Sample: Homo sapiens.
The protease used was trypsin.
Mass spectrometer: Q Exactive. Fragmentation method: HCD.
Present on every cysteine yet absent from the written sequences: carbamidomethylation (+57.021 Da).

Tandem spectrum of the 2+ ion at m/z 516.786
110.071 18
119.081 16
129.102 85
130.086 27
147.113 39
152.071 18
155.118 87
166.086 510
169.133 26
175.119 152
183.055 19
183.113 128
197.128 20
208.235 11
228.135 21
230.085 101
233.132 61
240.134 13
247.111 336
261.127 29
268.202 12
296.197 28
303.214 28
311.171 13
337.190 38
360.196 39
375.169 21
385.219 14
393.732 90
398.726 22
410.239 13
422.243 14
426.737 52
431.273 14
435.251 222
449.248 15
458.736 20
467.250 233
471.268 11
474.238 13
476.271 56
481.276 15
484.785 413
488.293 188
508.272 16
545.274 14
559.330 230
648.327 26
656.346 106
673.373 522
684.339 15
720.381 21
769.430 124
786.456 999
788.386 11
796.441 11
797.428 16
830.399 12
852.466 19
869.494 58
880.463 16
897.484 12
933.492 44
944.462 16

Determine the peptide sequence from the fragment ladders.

Charge 2+ and m/z 516.786 put the neutral mass of the precursor at 1031.557 Da.

y ions read from the C-terminal end; the starting point is water plus a proton (19.018):
y1 175.119: +156.101 = R
y2 303.214: +128.095 = K
y3 431.273: +128.059 = Q
y4 488.293: +57.020 = G
y5 559.330: +71.037 = A
y6 673.373: +114.043 = N
y7 786.456: +113.083 = L/I
y8 933.492: +147.036 = M(+15.99)
Delta (MH+ - last y): 99.07 = V

Stepping through the b ions from the N-terminus, beginning from a proton (1.007):
b2 247.111: +246.104 = possibly M(+15.99) + V (order not shown)
b3 360.196: +113.085 = L/I
b4 474.238: +114.042 = N
b5 545.274: +71.036 = A

The peptide in the match is VM[+15.9949]LNAGQKR, at 1031.555 Da by calculation. The masses do not tell L from I, so that choice is not read from the ladders.

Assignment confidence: very high
Fragment annotation:
y1: 175.119
b2-CH4SO: 183.113
int(LN): 228.135
int(M[+15.9949]L-CO): 233.132
b2: 247.111
int(M[+15.9949]L): 261.127
b3-CH4SO: 296.197
y2: 303.214
y6²⁺: 337.190
b3: 360.196
int(M[+15.9949]LN): 375.169
y7-NH3²⁺: 385.219
y7²⁺: 393.732
b4-CH4SO: 410.239
y3: 431.273
y8-CH4SO²⁺: 435.251
y8-NH3²⁺: 458.736
y8²⁺: 467.250
y4-NH3: 471.268
b4: 474.238
b5-CH4SO: 481.276
parent-CH4SO²⁺: 484.785
y4: 488.293
parent-NH3²⁺: 508.272
b5: 545.274
y5: 559.330
y6-NH3: 656.346
y6: 673.373
y7-NH3: 769.430
y7: 786.456
y8-CH4SO: 869.494
y8: 933.492